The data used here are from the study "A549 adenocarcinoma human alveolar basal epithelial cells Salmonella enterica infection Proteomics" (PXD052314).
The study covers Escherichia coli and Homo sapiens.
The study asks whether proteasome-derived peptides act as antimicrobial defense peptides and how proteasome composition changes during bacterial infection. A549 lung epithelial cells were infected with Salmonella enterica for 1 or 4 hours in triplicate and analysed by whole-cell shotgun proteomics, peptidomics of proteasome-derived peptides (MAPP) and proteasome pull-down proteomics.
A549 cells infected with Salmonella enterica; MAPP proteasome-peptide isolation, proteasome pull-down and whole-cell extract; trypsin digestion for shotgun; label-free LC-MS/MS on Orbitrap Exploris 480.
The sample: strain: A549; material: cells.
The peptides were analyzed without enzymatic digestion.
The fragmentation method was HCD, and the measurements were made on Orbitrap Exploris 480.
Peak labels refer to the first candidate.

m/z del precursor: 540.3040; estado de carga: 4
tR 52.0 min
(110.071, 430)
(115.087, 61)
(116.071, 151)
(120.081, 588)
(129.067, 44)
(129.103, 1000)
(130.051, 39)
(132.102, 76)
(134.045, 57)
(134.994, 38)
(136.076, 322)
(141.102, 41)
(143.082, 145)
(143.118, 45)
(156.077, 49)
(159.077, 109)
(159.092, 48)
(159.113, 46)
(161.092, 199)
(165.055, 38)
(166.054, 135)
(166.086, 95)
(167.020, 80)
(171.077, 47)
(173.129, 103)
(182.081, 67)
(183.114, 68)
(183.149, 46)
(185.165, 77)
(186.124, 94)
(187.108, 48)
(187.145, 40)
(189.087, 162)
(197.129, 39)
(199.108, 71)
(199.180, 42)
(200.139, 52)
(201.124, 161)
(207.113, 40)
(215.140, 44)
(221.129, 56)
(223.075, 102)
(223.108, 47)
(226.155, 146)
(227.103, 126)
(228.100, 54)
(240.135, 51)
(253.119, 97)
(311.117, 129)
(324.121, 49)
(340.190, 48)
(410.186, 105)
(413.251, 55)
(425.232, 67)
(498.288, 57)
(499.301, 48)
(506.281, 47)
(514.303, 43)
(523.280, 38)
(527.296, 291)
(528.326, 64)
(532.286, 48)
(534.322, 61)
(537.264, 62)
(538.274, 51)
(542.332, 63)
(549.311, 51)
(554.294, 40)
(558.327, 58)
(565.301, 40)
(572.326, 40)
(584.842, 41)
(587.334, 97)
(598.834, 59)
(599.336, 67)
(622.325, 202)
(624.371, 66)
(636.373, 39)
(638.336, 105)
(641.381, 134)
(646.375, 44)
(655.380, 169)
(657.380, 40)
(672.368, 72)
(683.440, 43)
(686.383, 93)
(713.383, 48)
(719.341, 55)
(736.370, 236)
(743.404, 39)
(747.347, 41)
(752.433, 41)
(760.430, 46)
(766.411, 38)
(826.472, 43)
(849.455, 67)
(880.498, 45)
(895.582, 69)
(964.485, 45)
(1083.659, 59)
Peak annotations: 166.054 (y1) | 223.075 (y2) | 324.121 (y3) | 565.301 (y5) | 622.325 (y6) | 736.370 (y7) | 849.455 (y8) | 425.232 (y8²⁺) | 538.274 (y10²⁺) | 657.380 (y20³⁺) | 189.087 (b2) | 686.383 (b8) | 743.404 (b9) | 1083.659 (b12) | 542.332 (b12²⁺) | 655.380 (b14²⁺) | 159.077 (y2-CH4SO) | 558.327 (y6-CH4SO) | 672.368 (y7-CH4SO) | 719.341 (y7-NH3) | 506.281 (y10-CH4SO²⁺) | 171.077 (b2-H2O) | 228.100 (b3-H2O) | 646.375 (b14-H2O²⁺) | 760.430 (b16-NH3²⁺) | 161.092 (a2) | 340.190 (int. IPE) | 413.251 (int. LNGK)
Assignment: STGAAKAVGKVIPELNGKLTGM[+15.9949], probability 0.50; or STGAAKAVGKVLPELNGKLTGM[+15.9949], probability 0.50
I/L variants: identical fragment masses.
Precursor neutral mass: 2157.187 Da